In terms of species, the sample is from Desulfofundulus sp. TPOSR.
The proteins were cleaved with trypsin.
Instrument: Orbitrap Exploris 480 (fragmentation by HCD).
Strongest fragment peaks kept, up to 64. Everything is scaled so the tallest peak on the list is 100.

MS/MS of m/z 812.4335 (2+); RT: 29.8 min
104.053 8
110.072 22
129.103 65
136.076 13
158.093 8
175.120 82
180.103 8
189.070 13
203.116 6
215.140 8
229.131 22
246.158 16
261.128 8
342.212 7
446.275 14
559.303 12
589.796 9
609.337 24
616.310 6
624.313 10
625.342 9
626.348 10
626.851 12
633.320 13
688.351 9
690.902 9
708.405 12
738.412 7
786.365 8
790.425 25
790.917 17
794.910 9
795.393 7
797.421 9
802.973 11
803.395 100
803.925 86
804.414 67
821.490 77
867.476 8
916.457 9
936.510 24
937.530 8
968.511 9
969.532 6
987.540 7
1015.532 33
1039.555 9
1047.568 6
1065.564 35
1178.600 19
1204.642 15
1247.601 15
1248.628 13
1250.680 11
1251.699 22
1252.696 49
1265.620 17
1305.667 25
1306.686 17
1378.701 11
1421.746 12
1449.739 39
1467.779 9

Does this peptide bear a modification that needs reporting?
No modifications to list.

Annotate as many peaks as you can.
{"175.120": "y1", "246.158": "y2", "446.275": "y4", "609.337": "y5", "708.405": "y6", "821.490": "y7", "936.510": "y8", "1065.564": "y9", "189.070": "b2", "559.303": "b5", "688.351": "b6", "916.457": "b8", "1015.532": "b9", "1178.600": "b10", "589.796": "b10++", "1265.620": "b11", "633.320": "b11++", "1378.701": "b12", "1449.739": "b13", "158.093": "y1-NH3", "229.131": "y2-NH3", "342.212": "y3-NH3", "1204.642": "y10-NH3", "1305.667": "y11-NH3", "1247.601": "b11-H2O", "624.313": "b11-H2O++", "1421.746": "a13", "803.925": "parent-NH3++", "215.140": "internal IT", "104.053": "immonium M", "136.076": "immonium Y"}

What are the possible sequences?
MGITREDLVYSIAR
Confidence: almost certain, 99%
Other possibilities: none